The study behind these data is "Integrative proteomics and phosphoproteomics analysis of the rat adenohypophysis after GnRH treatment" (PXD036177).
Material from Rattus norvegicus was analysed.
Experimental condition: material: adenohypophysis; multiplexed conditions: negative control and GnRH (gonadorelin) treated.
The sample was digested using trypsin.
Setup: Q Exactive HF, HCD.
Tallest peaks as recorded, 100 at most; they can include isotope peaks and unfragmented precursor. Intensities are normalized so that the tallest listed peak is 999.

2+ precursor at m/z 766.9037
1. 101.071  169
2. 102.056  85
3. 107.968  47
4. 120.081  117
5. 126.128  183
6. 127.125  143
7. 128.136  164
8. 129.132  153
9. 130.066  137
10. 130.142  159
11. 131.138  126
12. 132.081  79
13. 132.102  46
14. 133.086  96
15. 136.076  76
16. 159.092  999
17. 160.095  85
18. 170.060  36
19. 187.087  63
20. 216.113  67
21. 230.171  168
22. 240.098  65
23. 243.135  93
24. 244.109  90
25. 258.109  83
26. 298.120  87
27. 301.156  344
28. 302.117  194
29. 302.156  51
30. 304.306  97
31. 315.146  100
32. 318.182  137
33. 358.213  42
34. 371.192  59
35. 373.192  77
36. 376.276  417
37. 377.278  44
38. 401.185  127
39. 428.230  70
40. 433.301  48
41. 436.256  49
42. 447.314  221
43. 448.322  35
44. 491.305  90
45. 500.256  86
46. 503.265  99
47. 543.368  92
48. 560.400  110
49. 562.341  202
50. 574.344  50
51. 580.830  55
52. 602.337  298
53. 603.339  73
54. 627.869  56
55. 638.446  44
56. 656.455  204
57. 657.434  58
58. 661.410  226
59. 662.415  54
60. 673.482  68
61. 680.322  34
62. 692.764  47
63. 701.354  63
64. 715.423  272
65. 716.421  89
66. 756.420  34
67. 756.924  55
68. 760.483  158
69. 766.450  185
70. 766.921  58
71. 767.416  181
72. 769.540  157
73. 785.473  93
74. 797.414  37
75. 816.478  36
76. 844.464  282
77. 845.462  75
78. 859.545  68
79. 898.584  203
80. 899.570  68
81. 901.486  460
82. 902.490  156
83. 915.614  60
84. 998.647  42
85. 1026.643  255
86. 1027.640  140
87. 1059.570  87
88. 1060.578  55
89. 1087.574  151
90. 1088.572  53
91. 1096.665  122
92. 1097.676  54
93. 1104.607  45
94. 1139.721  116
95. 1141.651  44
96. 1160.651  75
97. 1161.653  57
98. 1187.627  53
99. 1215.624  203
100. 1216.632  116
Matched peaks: y1 +L 132.102; y2 +W 318.182; b3 +(tmt)-GDT 503.265; b4 +V 602.337; b5 +I 715.423; b6 +E 844.464; b7 +G 901.486; b8 +W 1087.574; b9 +Q 1215.624; y3-H2O 428.230; a4 574.344; a8 1059.570; a9 1187.627; Q immonium 101.071; E immonium 102.056; W immonium 159.092; cleaved tag 230.171; reporter ion 126.128; reporter ion 127.125; reporter ion 128.136; reporter ion 129.132; reporter ion 130.142; reporter ion 131.138; W immonium isotope 160.095; b4 isotope 603.339; b5 isotope 716.421; b6 isotope 845.462; b7 isotope 902.490; a8 isotope 1060.578; b8 isotope 1088.572; b9 isotope 1216.632
Likeliest peptide: (tmt)-GDTVIEGWQWL
How sure: 99%
Modified residues: a TMT 6/10/11-plex tag on the N-terminus | Backbone bonds with an ion: 8 of 10 | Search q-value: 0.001 | Precursor neutral mass: 1531.793 Da | Order taken from the database: G1-T3